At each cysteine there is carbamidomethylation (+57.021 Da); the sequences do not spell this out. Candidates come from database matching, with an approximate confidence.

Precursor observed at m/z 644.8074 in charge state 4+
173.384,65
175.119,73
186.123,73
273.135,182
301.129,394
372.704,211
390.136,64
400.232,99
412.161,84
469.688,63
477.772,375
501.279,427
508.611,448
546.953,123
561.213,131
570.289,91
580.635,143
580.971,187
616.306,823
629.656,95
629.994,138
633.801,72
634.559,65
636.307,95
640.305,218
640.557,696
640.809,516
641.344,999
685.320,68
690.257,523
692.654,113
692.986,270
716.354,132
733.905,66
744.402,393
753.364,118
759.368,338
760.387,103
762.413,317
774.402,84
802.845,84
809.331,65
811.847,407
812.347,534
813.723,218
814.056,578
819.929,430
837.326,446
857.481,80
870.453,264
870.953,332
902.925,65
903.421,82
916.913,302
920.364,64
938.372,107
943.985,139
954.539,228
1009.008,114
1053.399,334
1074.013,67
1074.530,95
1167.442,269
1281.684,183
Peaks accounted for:
ion	m/z
y1 +R	175.12
y4 +GPA	400.23
y5 +T	501.28
y6 +D	616.31
y7 +K	744.40
y7^2	372.70
y8 +L	857.48
y9 +P	954.54
y9^2	477.77
y12 +PTE	1281.68
y12^2	641.34
y14^2 +GK	733.91
y15^2 +G	762.41
y15^3	508.61
y16^2 +D	819.93
y16^3	546.95
y17^2 +T	870.45
y17^3	580.64
y18^2 +F	943.99
y18^3	629.66
y20^3 +ME	716.35
y21^3 +E	759.37
y22^3 +Y	813.72
b2 +HY	301.13
b4 +EM	561.21
b5 +E	690.26
b6 +F	837.33
b7 +T	938.37
b7^2	469.69
b8 +D	1053.40
b10 +GG	1167.44
b14^2	811.85
b16^2 +PL	916.91
b18^3 +KD	692.65
b3-H2O	412.16
b7-H2O	920.36
b14-H2O^2	802.85
a2	273.14
a6	809.33
precursor-H2O^4	640.31
precursor-NH3^4	640.56
internal GK	186.12
internal EME	390.14
y17^3+i	580.97
y18^3+i	629.99
precursor-NH3^4+i	640.81
b18^3+i	692.99
b14^2+i	812.35
y22^3+i	814.06
y17^2+i	870.95
Sequences that fit:
* HYEMEFTDGGKPTEPLKDTGPAR - 0.99
Modified residues: none; Calculated mass: 2575.2013 Da; Protein match: DNA topoisomerase (ATP-hydrolyzing) (gyrBR, A0A0D8FW09); Position in protein: 144-166; Observed mass: 2575.200 Da; Stretches of unproven order: P12-E14, G20-A22

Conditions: The sample under study is from Ferrimicrobium acidiphilum DSM 19497. The digesting enzyme was trypsin. Fragmentation by HCD; spectra measured on Orbitrap Fusion.